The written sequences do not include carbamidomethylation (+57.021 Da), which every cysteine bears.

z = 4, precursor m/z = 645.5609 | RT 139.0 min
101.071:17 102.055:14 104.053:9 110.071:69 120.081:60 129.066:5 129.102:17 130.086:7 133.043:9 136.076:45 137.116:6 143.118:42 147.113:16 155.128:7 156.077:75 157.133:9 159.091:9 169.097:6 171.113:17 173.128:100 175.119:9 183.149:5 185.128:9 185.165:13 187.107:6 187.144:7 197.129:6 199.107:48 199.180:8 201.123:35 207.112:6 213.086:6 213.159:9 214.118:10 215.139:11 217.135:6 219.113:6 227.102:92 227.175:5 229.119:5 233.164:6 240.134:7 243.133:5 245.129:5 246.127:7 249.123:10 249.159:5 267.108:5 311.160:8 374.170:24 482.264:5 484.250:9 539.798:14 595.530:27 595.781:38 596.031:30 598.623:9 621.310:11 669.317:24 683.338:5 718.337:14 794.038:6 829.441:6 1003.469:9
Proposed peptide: SLPEFPDSGFHSSLTEQVHSLQH
Probability: 0.90
Formula: C114H167N31O38
Theoretical neutral mass: 2578.2088 Da
Precursor mass error: +2.2 ppm
Species: Homo sapiens
Observed mass: 2578.214 Da
Stretches of unproven order: S1-L2, P3-E4, P6-D7, S8-H11, S12-V18, S20-Q22
Assignments: 156.077 y1, 484.250 y4, 621.310 y5, 311.160 y5(2+), 683.338 y12(2+), 598.623 y16(3+), 1003.469 y18(2+), 669.317 y18(3+), 718.337 y19(3+), 595.530 y21(4+), 201.123 b2, 267.108 y2-17, 173.128 a2, 374.170 internal PEF, 101.071 Q immonium, 102.055 E immonium, 110.071 H immonium, 120.081 F immonium, 595.781 y21(4+) M+1, 596.031 y21(4+) M+2

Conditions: The sample analysed here came from Homo sapiens. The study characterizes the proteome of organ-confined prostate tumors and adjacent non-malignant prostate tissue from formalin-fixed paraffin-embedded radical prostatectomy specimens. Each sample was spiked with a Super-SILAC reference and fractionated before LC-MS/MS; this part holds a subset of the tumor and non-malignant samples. Method used for fragmentation: HCD.